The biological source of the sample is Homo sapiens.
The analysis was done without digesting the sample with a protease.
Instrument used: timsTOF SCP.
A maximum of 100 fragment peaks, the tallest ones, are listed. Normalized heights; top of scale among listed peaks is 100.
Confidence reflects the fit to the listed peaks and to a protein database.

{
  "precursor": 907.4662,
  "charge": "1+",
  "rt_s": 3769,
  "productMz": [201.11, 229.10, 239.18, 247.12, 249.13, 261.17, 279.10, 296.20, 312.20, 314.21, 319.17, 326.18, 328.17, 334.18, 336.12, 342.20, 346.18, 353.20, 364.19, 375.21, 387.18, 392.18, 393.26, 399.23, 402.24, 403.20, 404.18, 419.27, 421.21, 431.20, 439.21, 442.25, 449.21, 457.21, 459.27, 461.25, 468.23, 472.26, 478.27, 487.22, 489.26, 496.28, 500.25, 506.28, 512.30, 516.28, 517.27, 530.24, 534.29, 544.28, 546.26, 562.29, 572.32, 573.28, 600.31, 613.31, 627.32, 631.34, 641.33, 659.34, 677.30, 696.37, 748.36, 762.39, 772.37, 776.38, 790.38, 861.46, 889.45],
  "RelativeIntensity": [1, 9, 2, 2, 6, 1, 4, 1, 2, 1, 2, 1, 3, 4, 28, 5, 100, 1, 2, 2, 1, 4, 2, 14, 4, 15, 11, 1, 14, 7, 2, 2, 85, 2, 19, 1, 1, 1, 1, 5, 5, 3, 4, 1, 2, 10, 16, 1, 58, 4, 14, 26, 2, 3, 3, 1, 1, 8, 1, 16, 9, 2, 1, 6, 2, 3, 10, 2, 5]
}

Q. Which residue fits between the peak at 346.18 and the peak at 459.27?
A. A difference of 113.09 is observed; it matches leucine or isoleucine (L/I), residue mass 113.08.

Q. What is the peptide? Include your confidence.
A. LGYDLPMV (99%)

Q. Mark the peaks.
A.
y2 +MV	249.13
y3 +P	346.18
y4 +L	459.27
b3 +LGY	334.18
b4 +D	449.21
b5 +L	562.29
b6 +P	659.34
b7 +M	790.38
y3-H2O	328.17
y7-H2O	776.38
b4-H2O	431.20
b5-H2O	544.28
b6-H2O	641.33
b7-H2O	772.37
a4	421.21
a5	534.29
a6	631.34
a7	762.39
parent-H2O	889.45
internal PM-CO	201.11
internal PM	229.10
internal YD	279.10
internal GYD	336.12
internal YDL	392.18
internal DLPM	457.21

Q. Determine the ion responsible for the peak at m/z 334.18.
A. The signal at m/z 334.18 is annotated b3: the first 3 residues (LGY), charge 1+.

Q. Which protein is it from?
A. Spectrin alpha chain, non-erythrocytic 1 (SPTAN1, Q13813), residues 2355 to 2362.